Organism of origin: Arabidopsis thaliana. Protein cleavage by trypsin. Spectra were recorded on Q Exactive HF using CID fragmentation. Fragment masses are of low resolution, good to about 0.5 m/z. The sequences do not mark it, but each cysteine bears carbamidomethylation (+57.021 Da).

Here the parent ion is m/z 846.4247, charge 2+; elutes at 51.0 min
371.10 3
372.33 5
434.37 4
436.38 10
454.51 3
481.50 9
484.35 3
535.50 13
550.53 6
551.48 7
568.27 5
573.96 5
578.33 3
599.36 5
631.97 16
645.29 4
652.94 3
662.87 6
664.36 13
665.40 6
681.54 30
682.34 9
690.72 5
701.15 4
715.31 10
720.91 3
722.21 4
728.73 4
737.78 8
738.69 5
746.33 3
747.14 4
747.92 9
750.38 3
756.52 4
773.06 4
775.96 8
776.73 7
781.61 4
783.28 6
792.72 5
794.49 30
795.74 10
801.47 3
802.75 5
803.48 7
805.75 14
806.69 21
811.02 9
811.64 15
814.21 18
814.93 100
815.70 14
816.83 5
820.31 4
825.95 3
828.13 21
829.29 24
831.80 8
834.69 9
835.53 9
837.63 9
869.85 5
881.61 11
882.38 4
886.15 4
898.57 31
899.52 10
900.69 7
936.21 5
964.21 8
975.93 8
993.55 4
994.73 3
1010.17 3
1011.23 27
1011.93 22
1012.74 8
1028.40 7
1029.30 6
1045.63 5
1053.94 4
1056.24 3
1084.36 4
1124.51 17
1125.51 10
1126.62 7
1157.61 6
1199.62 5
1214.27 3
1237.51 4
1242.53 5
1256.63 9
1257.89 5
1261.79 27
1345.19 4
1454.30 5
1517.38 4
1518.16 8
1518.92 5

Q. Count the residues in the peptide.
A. Length: 14 residues.

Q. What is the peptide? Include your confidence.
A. SLETHLLSFEVNM(ox)R, probability 99%

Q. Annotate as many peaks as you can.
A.
y3	436.38
y4	535.50
y5	664.36
y6	811.64
y7	898.57
y9	1124.51
y10	1261.79
b6	681.54
b8	881.61
b10	1157.61
b11	1256.63
y8-18	993.55
b5-18	550.53
b7 or y6-17	794.49
precursor-18^2	837.63
y5 isotope	665.40
b6 isotope	682.34
y7 isotope	899.52
y9 isotope	1125.51

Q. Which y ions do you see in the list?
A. y3, y4, y5, y6, y7, y9 and y10.

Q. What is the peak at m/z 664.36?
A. The peak at m/z 664.36 is y5: the last 5 residues (EVNMR), charge 1+.

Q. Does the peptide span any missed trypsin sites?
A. None present.

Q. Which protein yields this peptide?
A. N-terminal acetyltransferase A complex auxiliary subunit NAA15 (NAA15, Q8VZM1), residues 667 to 680; the same sequence is also encoded elsewhere (other genes: 2).